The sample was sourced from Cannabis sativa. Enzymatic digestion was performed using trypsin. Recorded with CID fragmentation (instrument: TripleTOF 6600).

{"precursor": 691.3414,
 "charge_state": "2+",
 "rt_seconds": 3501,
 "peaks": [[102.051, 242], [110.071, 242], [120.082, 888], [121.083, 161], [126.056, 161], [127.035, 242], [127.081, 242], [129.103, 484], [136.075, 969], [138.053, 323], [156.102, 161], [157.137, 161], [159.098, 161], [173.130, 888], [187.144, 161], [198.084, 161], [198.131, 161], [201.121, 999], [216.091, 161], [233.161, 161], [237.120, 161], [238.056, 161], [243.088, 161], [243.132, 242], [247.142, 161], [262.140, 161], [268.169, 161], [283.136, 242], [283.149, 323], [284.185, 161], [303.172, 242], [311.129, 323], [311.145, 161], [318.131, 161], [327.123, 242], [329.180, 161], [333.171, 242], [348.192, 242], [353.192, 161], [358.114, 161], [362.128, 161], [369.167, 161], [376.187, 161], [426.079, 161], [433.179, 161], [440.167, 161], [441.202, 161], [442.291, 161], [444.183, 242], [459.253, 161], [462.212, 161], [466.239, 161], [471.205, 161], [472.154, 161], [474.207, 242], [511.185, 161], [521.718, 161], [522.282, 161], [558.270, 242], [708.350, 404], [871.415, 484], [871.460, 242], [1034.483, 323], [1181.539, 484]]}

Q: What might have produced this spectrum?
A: SLFYYFVEADK
Probability: 99%

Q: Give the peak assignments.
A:
mz,ion
201.121,b2
136.075,immonium Y
120.082,immonium F
173.130,a2
871.415,y7
1181.539,y9
708.350,y6
1034.483,y8
333.171,y3
348.192,b3
262.140,y2
462.212,y4